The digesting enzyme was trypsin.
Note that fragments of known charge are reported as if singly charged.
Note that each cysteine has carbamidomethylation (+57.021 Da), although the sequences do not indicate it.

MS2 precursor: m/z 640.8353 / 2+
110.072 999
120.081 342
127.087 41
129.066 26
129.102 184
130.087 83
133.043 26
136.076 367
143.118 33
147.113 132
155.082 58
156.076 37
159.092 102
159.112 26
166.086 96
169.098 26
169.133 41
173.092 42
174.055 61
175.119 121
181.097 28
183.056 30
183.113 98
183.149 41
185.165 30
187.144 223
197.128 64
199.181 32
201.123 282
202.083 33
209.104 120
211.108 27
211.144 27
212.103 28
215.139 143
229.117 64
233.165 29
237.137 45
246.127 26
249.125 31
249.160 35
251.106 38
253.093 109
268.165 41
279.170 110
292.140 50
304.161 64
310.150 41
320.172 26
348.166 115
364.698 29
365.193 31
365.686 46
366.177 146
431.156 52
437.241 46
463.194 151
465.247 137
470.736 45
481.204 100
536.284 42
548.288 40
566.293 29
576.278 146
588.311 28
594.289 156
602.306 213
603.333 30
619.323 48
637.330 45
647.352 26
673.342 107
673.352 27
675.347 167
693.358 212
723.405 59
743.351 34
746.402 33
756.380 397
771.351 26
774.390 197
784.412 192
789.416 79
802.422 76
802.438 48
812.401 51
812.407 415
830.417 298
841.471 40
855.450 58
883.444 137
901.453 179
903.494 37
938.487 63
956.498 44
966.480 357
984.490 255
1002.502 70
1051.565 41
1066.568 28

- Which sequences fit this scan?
  1) EVHDLVHATLF, 99%

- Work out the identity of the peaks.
  110.07 = immonium H, 120.08 = immonium F, 155.08 = AT-H2O internal, 166.09 = y1+, 173.09 = AT internal, 187.14 = TL-CO internal, 197.13 = TL-H2O internal, 201.12 = a2+, 209.10 = HA internal, 211.11 = b2-H2O+, 215.14 = TL internal, 229.12 = b2+, 253.09 = HD internal, 279.17 = y2+, 292.14 = HAT-H2O internal, 310.15 = HAT internal, 348.17 = b3-H2O+, 366.18 = b3+, 463.19 = b4-H2O+, 465.25 = VHDL internal, 481.20 = b4+, 566.29 = a5+, 576.28 = b5-H2O+, 588.31 = y5+, 594.29 = b5+, 675.35 = b6-H2O+, 693.36 = b6+, 802.42 = a7+, 812.41 = b7-H2O+, 830.42 = b7+, 883.44 = b8-H2O+, 901.45 = b8+, 984.49 = b9-H2O+, 1002.50 = b9+